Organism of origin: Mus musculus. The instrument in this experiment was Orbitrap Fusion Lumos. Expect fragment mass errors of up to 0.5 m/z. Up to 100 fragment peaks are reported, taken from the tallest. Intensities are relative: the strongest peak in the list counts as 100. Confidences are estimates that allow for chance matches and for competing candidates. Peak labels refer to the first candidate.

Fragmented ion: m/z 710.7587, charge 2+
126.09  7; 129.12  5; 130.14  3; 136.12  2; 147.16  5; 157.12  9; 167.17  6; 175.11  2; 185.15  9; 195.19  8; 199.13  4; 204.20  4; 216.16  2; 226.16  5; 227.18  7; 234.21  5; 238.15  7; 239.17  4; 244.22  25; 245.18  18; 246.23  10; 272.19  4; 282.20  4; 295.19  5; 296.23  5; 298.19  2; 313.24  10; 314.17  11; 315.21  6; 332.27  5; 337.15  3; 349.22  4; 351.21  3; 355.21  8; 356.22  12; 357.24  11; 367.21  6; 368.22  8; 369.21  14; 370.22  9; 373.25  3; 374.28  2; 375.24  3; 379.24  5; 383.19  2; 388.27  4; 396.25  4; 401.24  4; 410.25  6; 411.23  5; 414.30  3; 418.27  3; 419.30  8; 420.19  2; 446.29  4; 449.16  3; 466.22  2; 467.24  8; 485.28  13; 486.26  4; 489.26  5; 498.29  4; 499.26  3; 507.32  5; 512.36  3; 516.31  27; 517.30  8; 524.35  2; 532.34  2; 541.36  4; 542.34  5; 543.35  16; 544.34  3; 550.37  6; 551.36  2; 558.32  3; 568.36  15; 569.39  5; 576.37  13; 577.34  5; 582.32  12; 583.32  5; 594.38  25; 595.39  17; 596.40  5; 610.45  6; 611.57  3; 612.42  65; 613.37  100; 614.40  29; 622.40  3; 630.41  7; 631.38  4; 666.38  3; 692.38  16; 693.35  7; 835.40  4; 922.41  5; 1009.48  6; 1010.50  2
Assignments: 147.16 is y_1+ +K; 234.21 is y_2+ +S; 349.22 is y_3+ +D; 507.32 is y_5+ +AS; 594.38 is y_6+ +S; 355.21 is y_7++ +D; 185.15 is b_2+ +SP; 314.17 is b_3+ +E; 401.24 is b_4+ +S; 568.36 is b_5+ +S(ph); 216.16 is y_2-H2O+; 489.26 is y_5-H2O+; 576.37 is y_6-H2O+; 692.38 is y_7-NH3+; 835.40 is y_9-H2O+; 922.41 is y_10-H3PO4+; 1009.48 is y_11-H3PO4+; 167.17 is b_2-H2O+; 383.19 is b_4-H2O+; 157.12 is a_2+; 373.25 is a_4+; 569.39 is b_5+ iso1; 693.35 is y_7-NH3+ iso1; 1010.50 is y_11-H3PO4+ iso1
Sequence: SPESS(ph)GSDSASDSK
Confidence: very low
Could also be: SPESSGS(ph)DSASDSK [very low]; SPESSGSDSAS(ph)DSK [very low]; SPES(ph)SGSDSASDSK [very low]
The peaks do not settle the modification site.
Protein: Protein FAM133B (Fam133b, Q9CVI2); Location: 142-155